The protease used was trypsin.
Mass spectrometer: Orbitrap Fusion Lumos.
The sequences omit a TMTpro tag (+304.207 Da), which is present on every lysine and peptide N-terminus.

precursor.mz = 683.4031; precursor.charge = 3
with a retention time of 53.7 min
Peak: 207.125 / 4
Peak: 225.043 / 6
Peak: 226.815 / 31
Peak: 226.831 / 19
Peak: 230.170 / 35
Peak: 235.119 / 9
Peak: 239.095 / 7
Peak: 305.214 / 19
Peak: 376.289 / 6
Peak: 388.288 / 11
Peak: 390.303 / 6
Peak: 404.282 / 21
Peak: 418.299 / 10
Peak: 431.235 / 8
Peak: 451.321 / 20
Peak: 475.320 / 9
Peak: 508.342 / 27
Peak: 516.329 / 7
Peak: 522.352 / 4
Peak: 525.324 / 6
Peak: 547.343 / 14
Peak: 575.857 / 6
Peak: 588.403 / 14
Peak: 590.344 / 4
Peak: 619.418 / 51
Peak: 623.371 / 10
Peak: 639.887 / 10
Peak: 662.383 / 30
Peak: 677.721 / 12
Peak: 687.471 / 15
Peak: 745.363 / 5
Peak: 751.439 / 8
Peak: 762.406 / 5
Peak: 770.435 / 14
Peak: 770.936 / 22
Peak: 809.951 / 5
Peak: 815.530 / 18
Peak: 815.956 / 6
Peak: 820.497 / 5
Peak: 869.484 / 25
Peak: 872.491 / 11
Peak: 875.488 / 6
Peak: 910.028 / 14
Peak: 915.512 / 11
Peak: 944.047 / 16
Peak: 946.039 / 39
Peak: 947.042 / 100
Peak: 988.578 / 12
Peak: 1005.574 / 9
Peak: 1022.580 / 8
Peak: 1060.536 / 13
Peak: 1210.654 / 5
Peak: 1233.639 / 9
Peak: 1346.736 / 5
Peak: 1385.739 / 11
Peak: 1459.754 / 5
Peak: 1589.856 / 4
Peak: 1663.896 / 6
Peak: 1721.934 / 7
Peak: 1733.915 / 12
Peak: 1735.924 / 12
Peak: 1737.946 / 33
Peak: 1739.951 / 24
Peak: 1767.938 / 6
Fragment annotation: y1 +K = 451.321 | y2 +G = 508.342 | y3 +D = 623.371 | y4 +F = 770.435 | y8²⁺ = 751.439 | y9²⁺ +E = 815.956 | b1 +L = 418.299 | b2 +E = 547.343 | b5²⁺ +NKG = 575.857 | b6²⁺ +Q = 639.887 | b8²⁺ +FD = 770.936 | a1 = 390.303 | tag ion = 305.214
Putative peptide: LENKGQFDGK
Est. probability: 99%
Theoretical neutral mass: 2047.1884 Da; Error: -0.4 ppm; Explained intensity: 19%; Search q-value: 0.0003; Observed mass: 2047.187 Da
Probably co-isolated: VALVQPHEPGATTVPAR (3+, m/z 683.06): b2 = 475.320 | b3 = 588.403 | b4 = 687.471 | b5 = 815.530 | y9 = 869.484